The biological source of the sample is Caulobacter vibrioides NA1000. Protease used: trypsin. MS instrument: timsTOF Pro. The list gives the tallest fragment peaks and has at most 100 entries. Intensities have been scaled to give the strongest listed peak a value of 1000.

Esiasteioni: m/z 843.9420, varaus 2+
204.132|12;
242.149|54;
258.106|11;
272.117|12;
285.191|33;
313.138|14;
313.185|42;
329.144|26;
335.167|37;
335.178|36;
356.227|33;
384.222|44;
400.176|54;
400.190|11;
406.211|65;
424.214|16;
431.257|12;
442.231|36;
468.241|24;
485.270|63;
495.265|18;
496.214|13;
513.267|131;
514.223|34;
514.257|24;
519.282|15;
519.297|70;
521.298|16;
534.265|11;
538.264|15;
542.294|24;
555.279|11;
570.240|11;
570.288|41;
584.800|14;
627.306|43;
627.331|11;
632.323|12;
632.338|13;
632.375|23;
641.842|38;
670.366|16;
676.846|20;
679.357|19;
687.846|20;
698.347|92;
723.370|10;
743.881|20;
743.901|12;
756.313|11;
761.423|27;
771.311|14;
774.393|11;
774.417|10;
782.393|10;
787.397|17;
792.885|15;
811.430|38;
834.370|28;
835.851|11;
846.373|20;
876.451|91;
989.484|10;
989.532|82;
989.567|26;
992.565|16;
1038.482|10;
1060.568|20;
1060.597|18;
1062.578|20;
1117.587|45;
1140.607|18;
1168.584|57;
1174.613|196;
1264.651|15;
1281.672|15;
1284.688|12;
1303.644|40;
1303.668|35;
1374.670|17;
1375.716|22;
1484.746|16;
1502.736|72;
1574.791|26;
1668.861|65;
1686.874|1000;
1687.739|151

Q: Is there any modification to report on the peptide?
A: No modification to report.

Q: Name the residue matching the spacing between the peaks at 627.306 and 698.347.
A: That is a gap of 71.041, so it matches alanine (A) (residue mass 71.037).

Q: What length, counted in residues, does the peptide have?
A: Residues: 18.

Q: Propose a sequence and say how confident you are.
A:
  LAGAAEGGALDEIIAMGK (very high)

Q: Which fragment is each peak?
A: 1686.87 parent | 1174.61 y(12) | 513.27 b(6) | 698.35 b(9) | 876.45 y(8) | 989.53 y(9) | 1502.74 y(16) | 519.30 y(5) | 406.21 y(4) | 485.27 a(6) | 1168.58 b(13) | 242.15 b(3) | 1117.59 y(11) | 384.22 b(5) | 627.31 b(8) | 313.19 b(4) | 570.29 b(7) | 1303.64 y(13) | 811.43 b(10) | 335.18 y(3) | 285.19 a(4) | 356.23 a(5) | 761.42 y(7) | 329.14 GAAE internal | 542.29 a(7) | 632.38 y(6) | 687.85 y(14)^2+ | 1060.57 y(10) | 495.27 y(9)^2+ | 1374.67 y(14) | 787.40 y(17)^2+ | 1484.75 y(16)-H2O | 1281.67 b(14) | 204.13 y(2) | 258.11 AEG internal | 723.37 y(15)^2+

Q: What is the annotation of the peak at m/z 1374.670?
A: The peak at m/z 1374.670 comes from y(14), that is, the last 14 residues (AEGGALDEIIAMGK), charge 1+.

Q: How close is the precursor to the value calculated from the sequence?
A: Calculated m/z: 843.9402; error: +2.1 ppm.

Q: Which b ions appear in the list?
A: b3, b4, b5, b6, b7, b8, b9, b10, b13 and b14.